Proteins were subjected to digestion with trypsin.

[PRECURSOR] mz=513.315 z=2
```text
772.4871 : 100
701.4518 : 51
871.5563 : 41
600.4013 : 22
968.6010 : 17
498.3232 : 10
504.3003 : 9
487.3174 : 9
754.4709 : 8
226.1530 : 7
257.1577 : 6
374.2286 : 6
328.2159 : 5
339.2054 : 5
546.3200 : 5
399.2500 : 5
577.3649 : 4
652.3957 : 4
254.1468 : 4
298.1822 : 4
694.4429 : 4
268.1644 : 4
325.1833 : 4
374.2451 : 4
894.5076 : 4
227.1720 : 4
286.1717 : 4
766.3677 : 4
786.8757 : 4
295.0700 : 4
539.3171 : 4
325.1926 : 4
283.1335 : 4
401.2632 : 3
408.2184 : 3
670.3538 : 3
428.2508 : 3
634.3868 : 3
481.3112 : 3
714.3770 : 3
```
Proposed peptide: GPVATILVQK, probability 0.99
Modified residues: none; Theoretical neutral mass: 1024.6281 Da; Share of listed intensity explained: 74%; Bonds covered: 7 of 9; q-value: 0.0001; Neutral mass: 1024.615 Da; Stretches of unproven order: V8-K10
Peak annotations:
```text
772.4871 : 100 <y7>
701.4518 : 51 <y6>
871.5563 : 41 <y8>
600.4013 : 22 <y5>
968.6010 : 17 <y9>
498.3232 : 10 <unknown>
504.3003 : 9 <unknown>
487.3174 : 9 <y4>
754.4709 : 8 <y7-H2O>
226.1530 : 7 <a3>
257.1577 : 6 <y2-H2O>
374.2286 : 6 <unknown>
328.2159 : 5 <unknown>
339.2054 : 5 <unknown>
546.3200 : 5 <unknown>
399.2500 : 5 <unknown>
577.3649 : 4 <unknown>
652.3957 : 4 <b7>
254.1468 : 4 <b3>
298.1822 : 4 <unknown>
694.4429 : 4 <unknown>
268.1644 : 4 <int(PVA)>
325.1833 : 4 <b4>
374.2451 : 4 <unknown>
894.5076 : 4 <unknown>
227.1720 : 4 <int(IL)>
286.1717 : 4 <int(ATI)>
766.3677 : 4 <unknown>
786.8757 : 4 <unknown>
295.0700 : 4 <unknown>
539.3171 : 4 <b6>
325.1926 : 4 <unknown>
283.1335 : 4 <unknown>
401.2632 : 3 <unknown>
408.2184 : 3 <b5-H2O>
670.3538 : 3 <unknown>
428.2508 : 3 <unknown>
634.3868 : 3 <b7-H2O>
481.3112 : 3 <unknown>
714.3770 : 3 <unknown>
```